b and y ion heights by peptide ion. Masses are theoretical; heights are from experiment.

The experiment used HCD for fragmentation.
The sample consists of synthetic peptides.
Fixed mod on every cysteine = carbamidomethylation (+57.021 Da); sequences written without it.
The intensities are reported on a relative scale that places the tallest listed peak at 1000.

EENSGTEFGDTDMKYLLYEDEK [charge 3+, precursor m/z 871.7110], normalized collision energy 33
<peaks>
147.113   432 = y1
259.092   507 = b2
276.155   607 = y2
342.148   80 = y5++
373.135   99 = b3
391.182   535 = y3
520.225   465 = y4
666.331   115 = y10++
683.288   1000 = y5
774.369   142 = y12++
796.372   633 = y6
831.882   95 = y13++
860.393   487 = y14++
909.456   493 = y7
933.927   577 = y15++
998.448   227 = y16++
1047.454   216 = b18++
1072.520   665 = y8
1077.483   106 = y18++
1200.615   268 = y9
1331.655   243 = y10
1446.682   92 = y11
1719.778   154 = y14
</peaks>

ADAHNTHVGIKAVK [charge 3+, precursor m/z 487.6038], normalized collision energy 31
<peaks>
147.113   576 = y1
187.071   410 = b2
246.181   156 = y2
258.108   49 = b3
279.702   10 = y5++
308.213   68 = y6++
317.218   195 = y3
357.747   282 = y7++
374.162   815 = b7++
395.167   149 = b4
423.696   237 = b8++
445.313   143 = y4
452.207   194 = b9++
476.801   84 = y9++
508.749   87 = b10++
509.210   92 = b5
533.822   425 = y10++
558.397   77 = y5
572.797   235 = b11++
602.352   503 = y11++
608.315   440 = b12++
610.258   165 = b6
615.419   1000 = y6
637.870   522 = y12++
657.849   201 = b13++
695.383   260 = y13++
714.487   363 = y7
747.317   297 = b7
846.385   45 = b8
851.546   34 = y8
903.407   27 = b9
952.594   42 = y9
1016.491   49 = b10
1066.637   54 = y10
</peaks>

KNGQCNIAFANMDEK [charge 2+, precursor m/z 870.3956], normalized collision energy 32
<peaks>
147.113   419 = y1
243.145   219 = b2
276.155   609 = y2
391.182   480 = y3
522.223   366 = y4
636.266   518 = y5
702.299   231 = b6
707.303   818 = y6
815.383   246 = b7
854.371   679 = y7
886.420   342 = b8
925.408   1000 = y8
1033.488   174 = b9
1038.492   218 = y9
1104.526   179 = b10
1152.535   220 = y10
1312.566   256 = y11
1497.646   292 = y13
1593.678   158 = b14
1611.689   195 = y14
</peaks>

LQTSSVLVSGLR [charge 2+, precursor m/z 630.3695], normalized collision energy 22
<peaks>
175.119   29 = y1
242.150   913 = b2
288.203   10 = y2
343.198   178 = b3
345.224   91 = y3
430.230   36 = b4
432.257   255 = y4
509.798   30 = y10++
517.262   32 = b5
531.325   189 = y5
573.828   118 = y11++
616.330   65 = b6
644.409   303 = y6
729.414   40 = b7
743.477   122 = y7
828.483   39 = b8
830.509   145 = y8
915.515   19 = b9
917.541   241 = y9
972.536   3 = b10
1018.589   1000 = y10
1085.620   7 = b11
1146.648   6 = y11
</peaks>

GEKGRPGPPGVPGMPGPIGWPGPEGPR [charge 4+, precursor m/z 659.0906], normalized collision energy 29
<peaks>
175.119   11 = y1
187.071   4 = b2
278.148   21 = y5++
306.659   4 = y6++
329.193   36 = y3
355.185   241 = y7++
448.225   32 = y8++
458.236   4 = y4
472.247   6 = b15+++
491.254   26 = b16+++
516.783   41 = b11++
523.605   13 = b17+++
528.289   8 = b5
555.289   29 = y5
561.300   9 = b18+++
565.309   8 = b12++
581.804   43 = y11++
593.820   62 = b13++
610.315   15 = y12++
612.310   73 = y6
642.333   19 = b20+++
658.841   296 = y13++
659.340   1000 = b14++
707.867   9 = b15++
709.363   626 = y7
736.377   323 = b16++
784.904   8 = b17++
801.398   5 = y16++
820.414   14 = b26+++
841.446   63 = b18++
859.445   6 = y26+++
869.956   243 = b19++
895.442   52 = y8
952.464   115 = y9
962.996   65 = b20++
1032.558   32 = b11
1065.548   13 = y10
1162.600   11 = y11
1186.633   5 = b13
1219.622   9 = y12
1317.673   17 = b14
</peaks>

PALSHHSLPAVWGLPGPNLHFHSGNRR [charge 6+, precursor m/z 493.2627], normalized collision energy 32
<peaks>
169.097   151 = b2
175.119   145 = y1
282.181   20 = b3
363.691   40 = y6++
365.685   44 = b7++
422.227   188 = b8++
437.226   86 = y7++
445.566   267 = y11+++
464.573   150 = y12+++
470.754   95 = b9++
496.924   1000 = y13+++
505.755   129 = y8++
506.272   466 = b5
534.618   23 = y14+++
555.806   123 = b11++
562.297   122 = y9++
589.316   41 = y5
619.318   143 = y10++
643.331   45 = b6
667.845   211 = y11++
677.357   230 = b13++
696.356   361 = y12++
730.363   37 = b7
744.882   200 = y13++
829.935   29 = y15++
843.447   107 = b8
1011.537   33 = b10
1110.605   22 = b11
</peaks>

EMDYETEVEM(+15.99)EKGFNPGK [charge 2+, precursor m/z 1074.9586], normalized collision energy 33
<peaks>
147.113   70 = y1
204.134   68 = y2
301.187   1000 = y3
376.117   193 = b3
415.230   226 = y4
539.181   63 = b4
619.320   280 = y6
668.223   54 = b5
747.415   168 = y7
876.457   70 = y8
887.404   56 = y15++
944.917   77 = y16++
1023.493   89 = y9
1152.535   195 = y10
1251.604   197 = y11
1380.646   67 = y12
1481.694   64 = y13
</peaks>

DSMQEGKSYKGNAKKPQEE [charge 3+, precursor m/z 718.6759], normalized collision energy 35
<peaks>
148.060   123 = y1
203.066   420 = b2
277.103   47 = y2
334.107   108 = b3
405.162   63 = y3
415.224   27 = y7++
462.165   116 = b4
472.246   59 = y8++
500.757   220 = y9++
502.214   1000 = y4
564.804   118 = y10++
591.208   82 = b5
606.272   47 = b11++
630.309   304 = y5
646.336   95 = y11++
663.293   28 = b12++
689.852   227 = y12++
698.812   22 = b13++
753.899   83 = y13++
758.404   131 = y6
762.859   78 = b14++
776.324   19 = b7
782.410   555 = y14++
826.907   96 = b15++
829.441   158 = y7
846.931   461 = y15++
863.356   54 = b8
875.433   20 = b16++
910.961   213 = y16++
939.462   35 = b17++
943.484   53 = y8
976.481   117 = y17++
1000.506   236 = y9
1026.420   25 = b9
1128.601   39 = y10
1378.696   24 = y12
</peaks>

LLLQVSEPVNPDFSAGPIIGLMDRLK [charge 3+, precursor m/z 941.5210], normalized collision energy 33
<peaks>
147.113   130 = y1
227.175   1000 = b2
260.197   47 = y2
340.259   213 = b3
416.298   162 = y3
468.318   234 = b4
567.386   145 = b5
578.350   67 = y10++
606.860   41 = y11++
642.379   53 = y12++
662.365   73 = y5
759.429   72 = y14++
783.461   56 = b7
832.471   337 = y7
865.469   332 = y16++
922.490   186 = y17++
945.555   144 = y8
1020.551   607 = y19++
1085.072   85 = y20++
1128.588   350 = y21++
1155.692   140 = y10
1178.122   220 = y22++
1212.713   226 = y11
1242.152   66 = y23++
1283.750   143 = y12
1370.782   140 = y13
1517.851   106 = y14
1729.931   215 = y16
</peaks>

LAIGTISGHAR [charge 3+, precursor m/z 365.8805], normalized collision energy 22
<peaks>
175.119   88 = y1
185.128   605 = b2
246.156   82 = y2
264.138   53 = y5++
320.680   126 = y6++
371.204   277 = y7++
383.215   67 = y3
399.714   856 = y8++
440.236   326 = y4
456.257   1000 = y9++
491.775   578 = y10++
527.268   683 = y5
640.353   118 = y6
741.400   77 = y7
798.422   409 = y8
</peaks>

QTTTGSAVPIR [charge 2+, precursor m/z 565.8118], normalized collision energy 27
<peaks>
175.119   82 = y1
230.114   289 = b2
288.203   15 = y2
321.700   4 = y6++
331.161   37 = b3
385.256   1000 = y3
400.735   27 = y8++
432.209   21 = b4
451.259   21 = y9++
484.324   225 = y4
489.230   7 = b5
501.783   6 = y10++
555.361   303 = y5
642.393   269 = y6
647.299   11 = b7
699.415   635 = y7
746.368   13 = b8
800.462   283 = y8
901.510   453 = y9
1002.558   60 = y10
</peaks>

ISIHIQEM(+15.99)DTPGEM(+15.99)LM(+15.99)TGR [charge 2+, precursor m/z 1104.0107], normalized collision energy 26
<peaks>
175.119   77 = y1
333.188   106 = y3
451.266   653 = b4
564.350   722 = b5
692.409   309 = b6
821.452   454 = b7
947.411   1000 = y16++
968.487   106 = b8
1003.953   377 = y17++
1023.460   977 = y9
1083.514   649 = b9
1124.507   531 = y10
1184.562   703 = b10
1386.570   120 = y12
1643.671   113 = y14
</peaks>

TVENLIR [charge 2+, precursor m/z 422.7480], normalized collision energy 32
<peaks>
175.119   261 = y1
201.123   349 = b2
288.203   81 = y2
515.330   269 = y4
644.373   1000 = y5
743.441   52 = y6
</peaks>